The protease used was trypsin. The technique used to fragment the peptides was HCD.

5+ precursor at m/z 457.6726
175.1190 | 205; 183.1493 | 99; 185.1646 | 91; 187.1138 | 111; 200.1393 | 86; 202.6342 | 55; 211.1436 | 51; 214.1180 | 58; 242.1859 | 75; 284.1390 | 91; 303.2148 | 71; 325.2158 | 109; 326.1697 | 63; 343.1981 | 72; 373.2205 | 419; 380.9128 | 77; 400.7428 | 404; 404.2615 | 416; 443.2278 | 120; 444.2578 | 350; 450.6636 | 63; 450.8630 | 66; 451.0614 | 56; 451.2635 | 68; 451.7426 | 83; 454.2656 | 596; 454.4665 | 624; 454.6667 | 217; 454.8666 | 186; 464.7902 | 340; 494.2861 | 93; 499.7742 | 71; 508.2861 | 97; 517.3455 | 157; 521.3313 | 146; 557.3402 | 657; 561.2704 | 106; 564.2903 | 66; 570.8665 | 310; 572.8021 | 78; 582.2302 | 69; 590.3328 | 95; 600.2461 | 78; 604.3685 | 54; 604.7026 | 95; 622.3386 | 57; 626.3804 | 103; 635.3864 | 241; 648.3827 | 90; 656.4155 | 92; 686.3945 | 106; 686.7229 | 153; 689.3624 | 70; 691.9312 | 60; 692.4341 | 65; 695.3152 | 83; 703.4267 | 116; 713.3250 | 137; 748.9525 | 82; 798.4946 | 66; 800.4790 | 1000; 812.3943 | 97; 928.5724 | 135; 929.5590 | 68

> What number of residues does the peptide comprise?
The peptide is 19 residues long.

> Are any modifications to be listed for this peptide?
None to report.

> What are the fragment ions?
175.1190 y1 +R; 303.2148 y2 +K; 404.2615 y3 +T; 202.6342 y3^2; 517.3455 y4 +I; 703.4267 y5 +W; 800.4790 y6 +P; 400.7428 y6^2; 928.5724 y7 +K; 464.7902 y7^2; 521.3313 y8^2 +I; 570.8665 y9^2 +V; 380.9128 y9^3; 635.3864 y10^2 +E; 691.9312 y11^2 +L; 748.9525 y12^2 +N; 798.4946 y13^2 +V; 604.3685 y15^3 +SK; 686.3945 y17^3 +DM; 343.1981 b3 +KVD; 561.2704 b5 +MS; 689.3624 b6 +K; 451.7426 b8^2 +VN; 508.2861 b9^2 +L; 572.8021 b10^2 +E; 622.3386 b11^2 +V; 626.3804 y10-18^2; 211.1436 b2-17; 326.1697 b3-17; 443.2278 b8-17^2; 499.7742 b9-17^2; 564.2903 b10-17^2; 454.2656 precursor-17^5; 214.1180 VN internal; 242.1859 IK internal; 284.1390 PW internal; 454.4665 precursor-17^5 isotope; 454.6667 precursor-17^5 2nd isotope; 454.8666 precursor-17^5 3rd isotope; 604.7026 y15^3 isotope; 686.7229 y17^3 isotope; 692.4341 y11^2 isotope

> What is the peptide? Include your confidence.
KVDMSKVNLEVIKPWITKR 99%

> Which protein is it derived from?
Serine/arginine repetitive matrix protein 1 (SRRM1, Q8IYB3), residues 37 to 55.